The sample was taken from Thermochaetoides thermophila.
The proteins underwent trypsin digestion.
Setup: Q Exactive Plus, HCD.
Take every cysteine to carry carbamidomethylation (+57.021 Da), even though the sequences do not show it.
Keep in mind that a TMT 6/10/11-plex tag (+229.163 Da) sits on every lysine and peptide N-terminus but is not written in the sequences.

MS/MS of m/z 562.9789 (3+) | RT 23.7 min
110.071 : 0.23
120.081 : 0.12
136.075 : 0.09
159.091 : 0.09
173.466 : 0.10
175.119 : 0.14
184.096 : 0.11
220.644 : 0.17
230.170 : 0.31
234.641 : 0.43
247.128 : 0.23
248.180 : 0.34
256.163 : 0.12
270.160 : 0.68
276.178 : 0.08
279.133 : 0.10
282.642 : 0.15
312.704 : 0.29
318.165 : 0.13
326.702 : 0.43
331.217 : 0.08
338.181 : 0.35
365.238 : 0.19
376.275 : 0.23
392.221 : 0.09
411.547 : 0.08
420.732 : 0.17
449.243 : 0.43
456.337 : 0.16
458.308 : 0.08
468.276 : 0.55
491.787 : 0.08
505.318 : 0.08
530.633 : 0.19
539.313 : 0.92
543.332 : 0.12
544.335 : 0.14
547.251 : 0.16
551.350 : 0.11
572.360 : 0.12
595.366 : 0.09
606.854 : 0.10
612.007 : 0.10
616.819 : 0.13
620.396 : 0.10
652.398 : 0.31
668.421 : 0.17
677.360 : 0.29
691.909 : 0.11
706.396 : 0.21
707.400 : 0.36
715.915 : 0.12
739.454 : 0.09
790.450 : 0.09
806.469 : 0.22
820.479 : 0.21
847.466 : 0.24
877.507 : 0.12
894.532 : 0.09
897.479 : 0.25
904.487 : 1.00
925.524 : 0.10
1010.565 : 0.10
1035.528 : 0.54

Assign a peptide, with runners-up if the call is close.
THALMGGLLPEYR (0.99)

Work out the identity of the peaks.
904.487 y8, 539.313 b3, 270.160 b3^2, 468.276 b2, 1035.528 y9, 234.641 b2^2, 449.243 b7^2, 326.702 b4^2, 338.181 y2, 230.170 cleaved tag, 652.398 b4, 677.360 y5, 897.479 b7, 847.466 y7, 110.071 imm H, 420.732 b6^2, 547.251 y4-NH3, 282.642 y4^2, 175.119 y1, 1010.565 b8, 136.075 imm Y, 790.450 y6, 392.221 b5^2, 331.217 b1